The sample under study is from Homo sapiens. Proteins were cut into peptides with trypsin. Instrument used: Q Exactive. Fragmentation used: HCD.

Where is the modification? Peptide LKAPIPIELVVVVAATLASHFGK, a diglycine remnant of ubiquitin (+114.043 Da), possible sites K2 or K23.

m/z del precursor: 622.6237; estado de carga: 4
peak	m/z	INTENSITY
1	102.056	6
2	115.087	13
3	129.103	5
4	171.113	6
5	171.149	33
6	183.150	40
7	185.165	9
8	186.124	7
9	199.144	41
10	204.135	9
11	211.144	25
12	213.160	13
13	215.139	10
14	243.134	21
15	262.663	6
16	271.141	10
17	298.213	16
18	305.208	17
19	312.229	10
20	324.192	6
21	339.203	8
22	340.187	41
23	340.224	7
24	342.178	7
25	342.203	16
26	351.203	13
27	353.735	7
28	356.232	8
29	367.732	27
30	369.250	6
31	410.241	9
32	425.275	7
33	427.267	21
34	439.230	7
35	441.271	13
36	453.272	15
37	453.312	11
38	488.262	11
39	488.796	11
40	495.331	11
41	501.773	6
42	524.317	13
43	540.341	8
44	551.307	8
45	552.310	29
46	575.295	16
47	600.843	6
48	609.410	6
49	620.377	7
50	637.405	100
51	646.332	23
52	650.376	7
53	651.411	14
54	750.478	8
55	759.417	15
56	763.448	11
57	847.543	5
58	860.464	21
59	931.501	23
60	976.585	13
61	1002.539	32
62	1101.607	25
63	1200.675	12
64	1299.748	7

It is on K2, making the peptide LK[+114.0429]APIPIELVVVVAATLASHFGK. K2, not K23, is consistent with b6²⁺ at 367.732, b5 at 637.405 and y10 at 1002.539.

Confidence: near certain
Fragment ions:
* 204.14 = y2
* 351.20 = y3
* 488.26 = y4
* 575.30 = y5
* 646.33 = y6
* 759.42 = y7
* 860.46 = y8
* 931.50 = y9
* 1002.54 = y10
* 501.77 = y10²⁺
* 1101.61 = y11
* 551.31 = y11²⁺
* 1200.68 = y12
* 600.84 = y12²⁺
* 1299.75 = y13
* 650.38 = y13²⁺
* 356.23 = b2
* 427.27 = b3
* 524.32 = b4
* 262.66 = b4²⁺
* 637.41 = b5
* 367.73 = b6²⁺
* 847.54 = b7
* 976.59 = b8
* 488.80 = b8²⁺
* 129.10 = y1-H2O
* 186.12 = y2-H2O
* 339.20 = b2-NH3
* 410.24 = b3-NH3
* 620.38 = b5-NH3
* 609.41 = a5
* 171.11 = int(VA)
* 171.15 = int(VV-CO)
* 183.15 = int(PI-CO)
* 185.17 = int(LV-CO)
* 199.14 = int(VV)
* 211.14 = int(PI)
* 213.16 = int(LV)
* 215.14 = int(TL)
* 243.13 = int(IE)
* 298.21 = int(VVV)
* 312.23 = int(LVV)
* 324.19 = int(ELV-H2O)
* 340.19 = int(PIE)
* 342.20 = int(ELV)
* 369.25 = int(VVVA)
* 441.27 = int(ELVV)
* 453.27 = int(IPIE)
* 651.41 = int(PIELVV)
* 102.06 = immonium E